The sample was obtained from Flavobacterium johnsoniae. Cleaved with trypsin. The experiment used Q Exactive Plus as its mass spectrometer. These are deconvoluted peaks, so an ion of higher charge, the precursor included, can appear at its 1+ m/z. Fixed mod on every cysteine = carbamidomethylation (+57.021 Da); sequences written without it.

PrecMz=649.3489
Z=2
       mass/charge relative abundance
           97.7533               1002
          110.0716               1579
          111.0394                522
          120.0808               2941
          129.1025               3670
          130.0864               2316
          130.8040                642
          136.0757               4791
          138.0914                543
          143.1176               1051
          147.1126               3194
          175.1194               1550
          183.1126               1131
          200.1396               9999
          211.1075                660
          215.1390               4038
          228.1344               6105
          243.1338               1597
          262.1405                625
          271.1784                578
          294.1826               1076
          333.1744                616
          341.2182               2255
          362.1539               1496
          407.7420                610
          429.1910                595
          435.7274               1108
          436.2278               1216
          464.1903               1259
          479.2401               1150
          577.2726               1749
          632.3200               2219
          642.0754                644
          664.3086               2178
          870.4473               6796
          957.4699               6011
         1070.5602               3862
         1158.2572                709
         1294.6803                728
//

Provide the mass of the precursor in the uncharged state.
1296.683 Da; that is (m/z − 1.00728) times 2.

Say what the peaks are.
y(1) = 147.1126; y(2) = 294.1826; y(7) = 870.4473; y(7)++ = 435.7274; y(8) = 957.4699; y(8)++ = 479.2401; y(9) = 1070.5602; b(2) = 228.1344; b(3) = 341.2182; y(1)-H2O = 129.1025; y(1)-NH3 = 130.0864; b(2)-NH3 = 211.1075; a(2) = 200.1396; int PNHD = 464.1903; int PNHDI = 577.2726; immonium H = 110.0716; immonium F = 120.0808; y(7)++ 13C = 436.2278

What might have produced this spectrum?
NLLSPNHDIFK
Confidence in the match: near certain

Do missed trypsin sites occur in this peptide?
The peptide contains none.

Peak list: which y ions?
y1, y2, y7, y8 and y9.

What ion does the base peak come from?
Peak m/z 200.1396 -> a(2): the first 2 residues (NL), charge 1+, minus CO.